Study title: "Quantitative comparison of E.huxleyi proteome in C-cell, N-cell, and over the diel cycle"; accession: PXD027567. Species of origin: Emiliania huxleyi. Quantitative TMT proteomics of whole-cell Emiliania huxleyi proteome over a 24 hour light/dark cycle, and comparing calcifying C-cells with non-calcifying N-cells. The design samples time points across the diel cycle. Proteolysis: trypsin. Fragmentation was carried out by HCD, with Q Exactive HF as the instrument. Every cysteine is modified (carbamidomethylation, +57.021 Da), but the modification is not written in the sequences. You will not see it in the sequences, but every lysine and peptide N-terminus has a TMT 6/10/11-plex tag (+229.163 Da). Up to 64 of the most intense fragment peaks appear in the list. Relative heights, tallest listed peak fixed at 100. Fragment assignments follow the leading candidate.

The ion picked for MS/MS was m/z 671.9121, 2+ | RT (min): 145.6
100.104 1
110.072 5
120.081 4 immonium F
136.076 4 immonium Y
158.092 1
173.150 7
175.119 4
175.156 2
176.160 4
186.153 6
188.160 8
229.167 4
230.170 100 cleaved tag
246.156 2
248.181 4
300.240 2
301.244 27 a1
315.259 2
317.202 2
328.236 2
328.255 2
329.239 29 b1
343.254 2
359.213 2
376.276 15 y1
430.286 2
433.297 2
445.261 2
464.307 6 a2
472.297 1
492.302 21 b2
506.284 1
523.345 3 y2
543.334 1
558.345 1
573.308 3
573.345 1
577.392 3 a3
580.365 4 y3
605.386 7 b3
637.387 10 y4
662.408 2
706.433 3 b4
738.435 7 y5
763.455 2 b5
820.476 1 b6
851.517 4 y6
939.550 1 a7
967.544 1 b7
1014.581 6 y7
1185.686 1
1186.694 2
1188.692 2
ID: VYLTGGFK
Match confidence: very strong, 99%
Lower-ranked matches: none in contention
Modifications: only the fixed ones
Chemical formula: C59[13C]8H105N11[15N]2O15
Precursor error: +2.6 ppm
Bond coverage: 7 of 7
Protein: Cytochrome b6 (petB, Q4G3F8)
Measured neutral mass: 1341.810 Da